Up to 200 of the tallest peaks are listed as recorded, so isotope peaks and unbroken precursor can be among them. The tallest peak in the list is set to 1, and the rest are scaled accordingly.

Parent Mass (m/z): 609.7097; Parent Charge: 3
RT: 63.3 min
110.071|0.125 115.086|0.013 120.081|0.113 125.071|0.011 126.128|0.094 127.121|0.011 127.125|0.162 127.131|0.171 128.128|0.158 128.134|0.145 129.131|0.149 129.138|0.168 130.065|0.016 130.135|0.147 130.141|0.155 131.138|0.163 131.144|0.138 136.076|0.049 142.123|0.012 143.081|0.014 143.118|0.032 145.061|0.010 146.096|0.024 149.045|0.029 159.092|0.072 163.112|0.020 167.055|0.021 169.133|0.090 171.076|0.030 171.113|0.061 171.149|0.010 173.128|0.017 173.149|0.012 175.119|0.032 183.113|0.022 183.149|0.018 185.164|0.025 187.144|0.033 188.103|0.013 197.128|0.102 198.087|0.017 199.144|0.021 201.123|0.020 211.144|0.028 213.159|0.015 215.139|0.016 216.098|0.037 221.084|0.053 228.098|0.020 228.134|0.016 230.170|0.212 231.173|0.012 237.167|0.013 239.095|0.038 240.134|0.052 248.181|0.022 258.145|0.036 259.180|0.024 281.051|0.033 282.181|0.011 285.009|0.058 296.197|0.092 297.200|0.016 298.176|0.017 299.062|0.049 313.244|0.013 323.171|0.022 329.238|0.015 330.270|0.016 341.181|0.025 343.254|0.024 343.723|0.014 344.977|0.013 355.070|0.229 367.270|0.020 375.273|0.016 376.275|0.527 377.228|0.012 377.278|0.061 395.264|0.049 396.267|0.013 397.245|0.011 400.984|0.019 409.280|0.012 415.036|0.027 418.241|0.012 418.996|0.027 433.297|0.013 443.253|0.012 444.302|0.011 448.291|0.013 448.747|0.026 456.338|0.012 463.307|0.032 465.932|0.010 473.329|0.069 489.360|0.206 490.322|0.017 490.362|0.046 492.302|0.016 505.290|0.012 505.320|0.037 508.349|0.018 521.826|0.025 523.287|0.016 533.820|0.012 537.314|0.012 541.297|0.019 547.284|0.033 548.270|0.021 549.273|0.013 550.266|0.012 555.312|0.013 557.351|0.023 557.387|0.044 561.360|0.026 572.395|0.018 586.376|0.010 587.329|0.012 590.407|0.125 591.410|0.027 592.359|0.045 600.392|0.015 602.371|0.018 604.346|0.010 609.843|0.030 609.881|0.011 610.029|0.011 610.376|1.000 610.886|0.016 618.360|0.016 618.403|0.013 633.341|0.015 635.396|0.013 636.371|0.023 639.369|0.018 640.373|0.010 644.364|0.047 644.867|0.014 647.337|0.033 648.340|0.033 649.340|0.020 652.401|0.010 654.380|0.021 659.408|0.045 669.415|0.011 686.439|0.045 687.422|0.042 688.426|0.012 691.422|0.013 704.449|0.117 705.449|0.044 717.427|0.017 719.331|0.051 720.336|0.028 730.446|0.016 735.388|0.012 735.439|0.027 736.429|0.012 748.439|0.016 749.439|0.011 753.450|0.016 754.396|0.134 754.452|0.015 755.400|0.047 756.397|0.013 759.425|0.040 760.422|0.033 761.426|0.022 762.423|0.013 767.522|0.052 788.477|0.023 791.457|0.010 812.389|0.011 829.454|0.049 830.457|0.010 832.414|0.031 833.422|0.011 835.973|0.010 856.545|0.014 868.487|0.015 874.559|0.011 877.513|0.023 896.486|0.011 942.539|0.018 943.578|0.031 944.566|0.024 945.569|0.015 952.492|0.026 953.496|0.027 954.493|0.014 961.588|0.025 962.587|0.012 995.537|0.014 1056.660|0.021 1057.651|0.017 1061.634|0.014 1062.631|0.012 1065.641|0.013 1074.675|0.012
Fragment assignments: y1 +K(+229.16) 376.28, y2 +I 489.36, y3 +T 590.41, y4 +N 704.45, y6 +GL 874.56, y7 +S 961.59, y8 +L 1074.68, y11 2+ +VVV 686.44, b2 +IG 171.11, b3 +S 258.15, b6 +TPV 555.31, b7 +V 654.38, b8 +V 753.45, y3-H2O 572.40, y4-NH3 687.42, y4-H2O 2+ 343.72, y6-H2O 856.55, y7-H2O 943.58, y7-NH3 944.57, y8-H2O 1056.66, b3-H2O 240.13, b4-H2O 341.18, b7-H2O 636.37, b8-H2O 735.44, a2 143.12, int PVV 296.20, int TPV 298.18, int PVVV 395.26, int TPVV 397.25, int PVVVL 508.35, whole tag 230.17, reporter 126.13, reporter 127.12, reporter 127.13, reporter 127.13, reporter 128.13, reporter 128.13, reporter 129.13, reporter 129.14, reporter 130.14, reporter 130.14, reporter 131.14, reporter 131.14, whole tag isotope 231.17, int PVV isotope 297.20, y1 isotope 377.28, int PVVV isotope 396.27, y2 isotope 490.36, y3 isotope 591.41, y4-NH3 isotope 688.43, y4 isotope 705.45, b8 isotope 754.45, y7-NH3 isotope 945.57, y7 isotope 962.59
Peptide: IGSTPVVVLSGLNTIK(+229.16)
Chance of being right: 99%
Mods: a TMT 6/10/11-plex tag on K16; Elemental formula: C80[13C]4H148N19[15N]O24; Theoretical neutral mass: 1826.1080 Da; Mass error: -0.4 ppm; Matched intensity: 45%; Measured neutral mass: 1826.107 Da

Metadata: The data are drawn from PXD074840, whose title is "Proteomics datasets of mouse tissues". Source organism: Mus musculus. Sample conditions: strain: C57BL/6N; sex: male and female mixed in TMT set. Digested with trypsin. Peptides were fragmented with HCD and the spectra were recorded on Orbitrap Exploris 240.